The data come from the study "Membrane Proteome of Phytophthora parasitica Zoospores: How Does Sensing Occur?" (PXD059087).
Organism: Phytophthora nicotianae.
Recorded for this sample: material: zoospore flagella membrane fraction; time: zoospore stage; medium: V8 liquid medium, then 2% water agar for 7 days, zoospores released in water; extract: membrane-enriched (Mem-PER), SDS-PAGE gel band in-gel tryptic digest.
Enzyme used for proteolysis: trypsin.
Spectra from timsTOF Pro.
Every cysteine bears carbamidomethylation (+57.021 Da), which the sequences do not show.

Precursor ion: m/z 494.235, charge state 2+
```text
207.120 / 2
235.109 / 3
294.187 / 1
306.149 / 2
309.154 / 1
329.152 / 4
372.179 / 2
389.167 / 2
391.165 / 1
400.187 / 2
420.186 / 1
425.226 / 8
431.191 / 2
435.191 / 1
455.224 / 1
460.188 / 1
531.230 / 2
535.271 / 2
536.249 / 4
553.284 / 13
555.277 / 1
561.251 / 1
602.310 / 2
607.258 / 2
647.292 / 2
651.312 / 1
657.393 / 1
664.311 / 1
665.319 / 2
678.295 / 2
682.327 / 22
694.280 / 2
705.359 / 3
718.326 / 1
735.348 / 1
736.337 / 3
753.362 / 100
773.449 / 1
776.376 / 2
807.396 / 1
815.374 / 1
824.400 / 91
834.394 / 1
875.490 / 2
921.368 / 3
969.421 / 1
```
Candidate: YAAEQMFK
Reliability: 99%
Elemental formula: C45H66N10O13S
Monoisotopic mass: 986.4532 Da
Matched intensity: 84%
Cleavages seen: 6 of 7
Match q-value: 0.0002
Order taken from the database: F7-K8
Peak labels: b2 (235.11), y2 (294.19), b3 (306.15), int AAEQ (400.19), y3 (425.23), b4 (435.19), int AEQM (460.19), y4-H2O (535.27), y4-NH3 (536.25), y4 (553.28), y5-H2O (664.31), y5 (682.33), b6 (694.28), y6-H2O (735.35), y6-NH3 (736.34), y6 (753.36), y7 (824.40)